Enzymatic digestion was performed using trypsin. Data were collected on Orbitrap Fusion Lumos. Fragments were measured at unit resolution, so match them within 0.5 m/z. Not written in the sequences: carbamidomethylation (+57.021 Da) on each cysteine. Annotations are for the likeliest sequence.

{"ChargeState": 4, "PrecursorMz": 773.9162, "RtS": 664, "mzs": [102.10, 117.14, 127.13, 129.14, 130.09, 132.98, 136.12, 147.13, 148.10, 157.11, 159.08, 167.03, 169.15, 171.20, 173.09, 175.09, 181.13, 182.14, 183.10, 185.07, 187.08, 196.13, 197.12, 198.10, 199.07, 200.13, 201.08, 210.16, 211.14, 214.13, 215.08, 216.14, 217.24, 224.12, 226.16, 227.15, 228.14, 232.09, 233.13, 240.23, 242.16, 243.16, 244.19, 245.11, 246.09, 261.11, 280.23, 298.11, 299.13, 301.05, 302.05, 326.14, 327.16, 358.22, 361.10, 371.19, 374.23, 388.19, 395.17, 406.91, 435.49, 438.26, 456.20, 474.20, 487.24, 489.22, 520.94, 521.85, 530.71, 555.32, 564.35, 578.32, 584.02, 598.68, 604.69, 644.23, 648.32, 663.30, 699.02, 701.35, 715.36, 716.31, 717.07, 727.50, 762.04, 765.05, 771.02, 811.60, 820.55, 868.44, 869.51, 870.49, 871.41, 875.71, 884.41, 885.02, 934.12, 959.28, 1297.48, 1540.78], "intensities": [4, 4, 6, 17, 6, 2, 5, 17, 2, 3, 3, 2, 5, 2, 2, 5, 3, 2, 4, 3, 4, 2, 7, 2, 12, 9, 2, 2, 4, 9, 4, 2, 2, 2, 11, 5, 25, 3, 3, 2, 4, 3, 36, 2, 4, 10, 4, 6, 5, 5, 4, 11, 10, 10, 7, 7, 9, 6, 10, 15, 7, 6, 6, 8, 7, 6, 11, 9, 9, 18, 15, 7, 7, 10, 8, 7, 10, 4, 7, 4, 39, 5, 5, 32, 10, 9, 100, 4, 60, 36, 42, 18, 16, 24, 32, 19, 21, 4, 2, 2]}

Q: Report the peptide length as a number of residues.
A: A total of 29 residues.

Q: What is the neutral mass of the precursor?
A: The expression (m/z − 1.00728) × 4 evaluates to 3091.636 Da.

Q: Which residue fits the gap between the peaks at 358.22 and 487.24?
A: A gap of 129.02 fits glutamate (E), residue mass 129.04.

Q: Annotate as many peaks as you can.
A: y1 +K = 147.13, y2 +P = 244.19, y3 +N = 358.22, y4 +E = 487.24, y12^2 = 648.32, y13^2 +T = 699.02, y15 +SG = 1540.78, y15^2 = 771.02, y17^2 +QV = 884.41, y18^2 +V = 934.12, b2 +KI = 242.16, b5 +LCE = 644.23, b6 +A = 715.36, b7^2 +P = 406.91, b9^2 +VE = 520.94, b10^2 +S = 564.35, b25^3 = 869.51, y1-H2O = 129.14, y2-H2O = 226.16, y15-H2O^2 = 762.04, y17-H2O^2 = 875.71, a2 = 214.13, y14^2 or b13^2 = 727.50, y16^2 or b15^2 = 820.55, b6 iso1 = 716.31

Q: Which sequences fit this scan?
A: KILCEAPVESVVQVSGTVISRPAGQENPK (very strong)

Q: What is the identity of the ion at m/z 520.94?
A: At m/z 520.94: b9^2, corresponding to the first 9 residues (KILCEAPVE), charge 2+.

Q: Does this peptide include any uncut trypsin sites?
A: 1 left uncut: after K1.

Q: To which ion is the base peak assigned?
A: m/z 771.02 is assigned as y15^2, that is, the last 15 residues (SGTVISRPAGQENPK), charge 2+.

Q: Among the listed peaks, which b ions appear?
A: b2, b5, b6, b7, b9, b10 and b25.